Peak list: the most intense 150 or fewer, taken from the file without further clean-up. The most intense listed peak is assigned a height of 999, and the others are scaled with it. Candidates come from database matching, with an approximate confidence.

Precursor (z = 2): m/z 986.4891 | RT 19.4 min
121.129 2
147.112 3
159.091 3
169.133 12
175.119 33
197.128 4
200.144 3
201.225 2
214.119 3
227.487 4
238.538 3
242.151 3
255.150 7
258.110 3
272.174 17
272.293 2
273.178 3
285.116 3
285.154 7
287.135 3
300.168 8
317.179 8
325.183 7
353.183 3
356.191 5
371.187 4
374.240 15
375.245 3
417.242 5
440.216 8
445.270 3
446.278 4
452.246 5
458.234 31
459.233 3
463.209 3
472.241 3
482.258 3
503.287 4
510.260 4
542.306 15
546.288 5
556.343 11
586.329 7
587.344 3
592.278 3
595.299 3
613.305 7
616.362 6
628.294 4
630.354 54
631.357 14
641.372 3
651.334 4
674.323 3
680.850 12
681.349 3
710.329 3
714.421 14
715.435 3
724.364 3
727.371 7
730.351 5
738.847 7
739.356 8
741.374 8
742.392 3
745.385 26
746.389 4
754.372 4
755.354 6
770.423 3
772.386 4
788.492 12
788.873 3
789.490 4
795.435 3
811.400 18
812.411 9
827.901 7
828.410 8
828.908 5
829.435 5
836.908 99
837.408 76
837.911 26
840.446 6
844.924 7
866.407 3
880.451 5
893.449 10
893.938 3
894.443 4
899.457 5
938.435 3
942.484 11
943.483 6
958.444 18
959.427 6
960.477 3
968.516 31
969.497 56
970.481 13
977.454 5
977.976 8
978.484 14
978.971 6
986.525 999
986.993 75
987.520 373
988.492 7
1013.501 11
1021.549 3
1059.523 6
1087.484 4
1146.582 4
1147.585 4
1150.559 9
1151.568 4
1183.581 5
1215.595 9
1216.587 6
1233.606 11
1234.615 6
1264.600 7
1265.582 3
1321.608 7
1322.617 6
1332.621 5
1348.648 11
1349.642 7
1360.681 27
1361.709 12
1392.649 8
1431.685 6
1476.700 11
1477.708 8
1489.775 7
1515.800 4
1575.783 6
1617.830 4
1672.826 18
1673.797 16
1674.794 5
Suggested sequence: WLPVQDSSTEDKKPGER (prob. 99%)
PTMs: none
Elemental formula: C85H134N24O30
Theoretical neutral mass: 1970.9698 Da
Precursor error: -3.1 ppm
Intensity explained: 18%
Backbone bonds with an ion: 13 of 16
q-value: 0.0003
Observed mass: 1970.964 Da
Peaks accounted for:
159.091 imm. W
175.119 y1
272.174 a2
273.178 a2 iso1
287.135 y2-NH3
300.168 b2
440.216 y4-H2O
458.234 y4
459.233 y4 iso1
586.329 y5
714.421 y6
730.351 y13-NH3^2
738.847 y13^2
827.901 y15-H2O^2
828.410 y15-NH3^2
828.908 y15-NH3^2 iso1
829.435 y7
836.908 y15^2
837.408 y15^2 iso1
837.911 y15^2 iso2
893.449 y16^2
977.976 p-NH3^2
978.484 p-NH3^2 iso1
1059.523 y9
1146.582 y10
1147.585 y10 iso1
1215.595 y11-H2O
1233.606 y11
1234.615 y11 iso1
1348.648 y12
1349.642 y12 iso1
1476.700 y13
1477.708 y13 iso1
1575.783 y14
1672.826 y15

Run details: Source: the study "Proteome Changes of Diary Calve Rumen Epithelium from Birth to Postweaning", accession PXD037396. Organism(s): Bos taurus. Recorded for this sample: strain: Holstein; material: rumen epithelium. Protease for the digest: trypsin. Fragmentation was carried out by HCD, with Q Exactive HF as the instrument.